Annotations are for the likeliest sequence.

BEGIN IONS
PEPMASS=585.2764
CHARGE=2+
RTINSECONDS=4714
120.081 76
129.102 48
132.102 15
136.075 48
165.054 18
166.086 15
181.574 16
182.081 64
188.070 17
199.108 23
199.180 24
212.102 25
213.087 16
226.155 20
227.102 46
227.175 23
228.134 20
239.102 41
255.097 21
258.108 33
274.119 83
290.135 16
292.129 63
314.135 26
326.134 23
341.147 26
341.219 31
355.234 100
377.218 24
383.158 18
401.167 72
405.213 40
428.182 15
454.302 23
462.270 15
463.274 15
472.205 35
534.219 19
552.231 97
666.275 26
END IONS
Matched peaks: 182.081 (y1), 239.102 (y2), 326.134 (y3), 552.231 (y5), 666.275 (y6), 292.129 (b3), 405.213 (b4), 534.219 (y5-18), 274.119 (b3-18), 377.218 (a4), 199.108 (int(PE-28)), 212.102 (int(NP)), 227.102 (int(PE)), 314.135 (int(PES)), 341.147 (int(NPE)), 120.081 (immonium F), 136.075 (immonium Y)
Call: GSFLVNPESGY
Posterior probability: 0.99
Calculated mass: 1168.5401 Da
Bonds covered: 7 of 10
From protein: Actin-related protein 2/3 complex subunit 2 (ARPC2, O15144)
Protein's organism: Homo sapiens
Precursor neutral mass: 1168.538 Da
Order taken from the database: G1-F3, P7-E8

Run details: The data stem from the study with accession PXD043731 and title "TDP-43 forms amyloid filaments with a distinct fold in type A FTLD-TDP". Derived from Homo sapiens. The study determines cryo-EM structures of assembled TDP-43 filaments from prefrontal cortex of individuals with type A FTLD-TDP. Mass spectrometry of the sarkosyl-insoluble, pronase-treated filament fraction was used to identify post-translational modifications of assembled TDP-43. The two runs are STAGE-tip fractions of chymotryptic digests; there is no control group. Protein digestion was performed with chymotrypsin. Recorded with HCD fragmentation (instrument: Orbitrap Eclipse).